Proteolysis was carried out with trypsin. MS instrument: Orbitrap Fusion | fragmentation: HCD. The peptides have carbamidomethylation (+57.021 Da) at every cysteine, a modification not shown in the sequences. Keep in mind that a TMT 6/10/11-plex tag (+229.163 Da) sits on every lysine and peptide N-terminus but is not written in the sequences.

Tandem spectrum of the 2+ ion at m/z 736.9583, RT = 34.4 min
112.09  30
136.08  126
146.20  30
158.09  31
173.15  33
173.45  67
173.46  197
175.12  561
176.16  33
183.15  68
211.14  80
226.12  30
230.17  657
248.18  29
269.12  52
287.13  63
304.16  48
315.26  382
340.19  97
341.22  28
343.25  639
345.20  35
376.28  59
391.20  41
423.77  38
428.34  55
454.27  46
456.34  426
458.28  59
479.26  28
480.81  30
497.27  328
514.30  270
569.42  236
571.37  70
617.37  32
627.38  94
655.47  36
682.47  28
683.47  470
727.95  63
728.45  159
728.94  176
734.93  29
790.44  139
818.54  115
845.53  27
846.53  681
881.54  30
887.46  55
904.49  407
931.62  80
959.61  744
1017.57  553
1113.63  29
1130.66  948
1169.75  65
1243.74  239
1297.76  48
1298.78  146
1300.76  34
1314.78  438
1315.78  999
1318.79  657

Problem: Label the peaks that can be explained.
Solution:
  1130.66 y9
  959.61 b6
  846.53 b5
  230.17 cleaved tag
  343.25 b1
  175.12 y1
  1017.57 y8
  683.47 b4
  456.34 b2
  904.49 y7
  315.26 a1
  497.27 y4-NH3
  514.30 y4
  569.42 b3
  728.94 parent-NH3^2 iso1
  728.45 parent-NH3^2
  1298.78 b9
  790.44 y6
  136.08 imm Y
  818.54 a5
  340.19 internal PLE
  627.38 y5
  931.62 a6
  211.14 internal LP
  183.15 internal LP-CO
  1169.75 b8
  287.13 y2-NH3
  727.95 parent-H2O^2
  428.34 a2
  887.46 y7-NH3
  304.16 y2
  391.20 internal LNY
  655.47 a4
  158.09 y1-NH3
  112.09 imm R-NH3
  1113.63 y9-NH3
  341.22 internal LLN

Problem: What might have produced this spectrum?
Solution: ILLNYLPLER (0.99)

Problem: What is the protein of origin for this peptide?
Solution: TBC1 domain family member 13 (TBC1D13, Q9NVG8), residues 47 to 56.

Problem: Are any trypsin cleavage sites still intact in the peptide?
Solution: Missed sites: 0.

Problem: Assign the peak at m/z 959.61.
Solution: The peak at m/z 959.61 comes from b6, that is, the first 6 residues (ILLNYL), charge 1+.

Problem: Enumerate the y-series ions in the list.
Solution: y1, y2, y4, y5, y6, y7, y8 and y9.